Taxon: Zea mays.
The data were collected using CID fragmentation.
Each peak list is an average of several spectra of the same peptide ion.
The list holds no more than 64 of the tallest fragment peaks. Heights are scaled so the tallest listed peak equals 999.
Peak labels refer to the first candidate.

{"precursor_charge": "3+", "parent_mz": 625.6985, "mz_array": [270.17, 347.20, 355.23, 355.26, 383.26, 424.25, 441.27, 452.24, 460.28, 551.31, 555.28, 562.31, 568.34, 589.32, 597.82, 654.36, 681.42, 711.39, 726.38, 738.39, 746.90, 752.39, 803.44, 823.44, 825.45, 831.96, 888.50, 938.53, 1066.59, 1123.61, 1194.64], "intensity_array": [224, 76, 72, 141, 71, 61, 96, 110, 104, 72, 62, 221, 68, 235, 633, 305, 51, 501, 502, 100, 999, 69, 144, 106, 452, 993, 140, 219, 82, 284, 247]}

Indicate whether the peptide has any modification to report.
Negative.

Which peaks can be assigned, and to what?
270.17,b3
347.20,y3
355.23,internal-LGIA
355.26,a4
383.26,b4
460.28,y4
551.31,b6-NH3
562.31,y10++
568.34,b6
589.32,y5
597.82,y11++
654.36,y12++
681.42,b7
711.39,y13++
726.38,y6
738.39,y14-NH3++
746.90,y14++
803.44,y15++
823.44,y16-NH3++
825.45,y7
831.96,y16++
888.50,y17++
938.53,y8
1066.59,y9
1123.61,y10
1194.64,y11

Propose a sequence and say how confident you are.
VLGIANIAGQIVHEITAR
Estimated probability: 99%
Other contenders: none